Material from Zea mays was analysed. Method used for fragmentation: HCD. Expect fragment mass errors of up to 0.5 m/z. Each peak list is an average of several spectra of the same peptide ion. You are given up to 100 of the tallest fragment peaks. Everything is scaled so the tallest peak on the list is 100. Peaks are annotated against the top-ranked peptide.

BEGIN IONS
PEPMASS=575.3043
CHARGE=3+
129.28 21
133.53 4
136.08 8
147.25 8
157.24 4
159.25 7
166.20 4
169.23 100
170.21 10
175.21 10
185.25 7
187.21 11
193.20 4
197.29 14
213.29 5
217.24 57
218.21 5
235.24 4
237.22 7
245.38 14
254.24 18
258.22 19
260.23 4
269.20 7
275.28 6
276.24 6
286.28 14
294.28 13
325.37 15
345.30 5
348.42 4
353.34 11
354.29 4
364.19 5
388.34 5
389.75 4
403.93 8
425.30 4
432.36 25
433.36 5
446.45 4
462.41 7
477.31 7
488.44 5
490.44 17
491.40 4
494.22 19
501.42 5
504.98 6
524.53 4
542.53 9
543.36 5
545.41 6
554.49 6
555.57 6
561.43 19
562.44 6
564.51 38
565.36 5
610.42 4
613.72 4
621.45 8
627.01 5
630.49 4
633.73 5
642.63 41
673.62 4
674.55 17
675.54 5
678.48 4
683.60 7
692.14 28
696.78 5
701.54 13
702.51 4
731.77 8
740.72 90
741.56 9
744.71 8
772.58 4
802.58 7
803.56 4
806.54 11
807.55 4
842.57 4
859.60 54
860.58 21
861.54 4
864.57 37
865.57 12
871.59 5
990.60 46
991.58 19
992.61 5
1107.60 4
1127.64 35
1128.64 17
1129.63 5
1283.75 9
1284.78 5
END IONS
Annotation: 175.21 is y1 +R, 345.30 is y3 +GL, 432.36 is y4 +S, 561.43 is y5 +E, 674.55 is y6 +L, 802.58 is y7 +Q, 859.60 is y8 +G, 990.60 is y9 +M, 1127.64 is y10 +H, 564.51 is y10²⁺, 1283.75 is y12 +GV, 642.63 is y12²⁺, 692.14 is y13²⁺ +V, 740.72 is y14²⁺ +P, 494.22 is y14³⁺, 245.38 is b2 +IM, 157.24 is y1-H2O, 842.57 is y8-NH3, 217.24 is a2, 562.44 is y5 13C, 675.54 is y6 13C, 803.56 is y7 13C, 860.58 is y8 13C, 991.58 is y9 13C, 1128.64 is y10 13C, 1284.78 is y12 13C
ID: IMPVGVHMGQLESGLR
ID confidence: high
Chemical formula: C74H126N22O21S2 | Bonds covered: 12 of 15 | Order not shown by the fragments: I1-M2, G5-V6, G14-L15